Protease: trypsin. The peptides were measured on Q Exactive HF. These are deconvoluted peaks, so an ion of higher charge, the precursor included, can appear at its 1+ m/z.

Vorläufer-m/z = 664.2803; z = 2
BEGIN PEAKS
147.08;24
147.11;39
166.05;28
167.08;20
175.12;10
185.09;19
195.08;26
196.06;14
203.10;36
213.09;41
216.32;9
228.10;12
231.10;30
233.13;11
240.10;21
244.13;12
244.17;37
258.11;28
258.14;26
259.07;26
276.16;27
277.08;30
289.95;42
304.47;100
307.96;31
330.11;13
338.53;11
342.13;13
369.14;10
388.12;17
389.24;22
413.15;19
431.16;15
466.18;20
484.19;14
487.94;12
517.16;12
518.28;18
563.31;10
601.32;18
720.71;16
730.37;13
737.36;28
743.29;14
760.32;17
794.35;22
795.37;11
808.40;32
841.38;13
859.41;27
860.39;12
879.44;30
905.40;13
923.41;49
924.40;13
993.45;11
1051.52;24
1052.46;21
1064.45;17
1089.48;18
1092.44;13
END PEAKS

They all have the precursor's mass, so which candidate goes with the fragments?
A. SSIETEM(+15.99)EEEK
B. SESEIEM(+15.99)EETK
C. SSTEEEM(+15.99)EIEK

C

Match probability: 0.99
Fragment ions: 147.11 y1, 276.16 y2, 389.24 y3, 518.28 y4, 794.35 y6, 923.41 y7, 1052.46 y8, 258.14 y2-18, 730.37 y6-64, 859.41 y7-64, 905.40 y7-18, 258.11 b3-18, 147.08 a2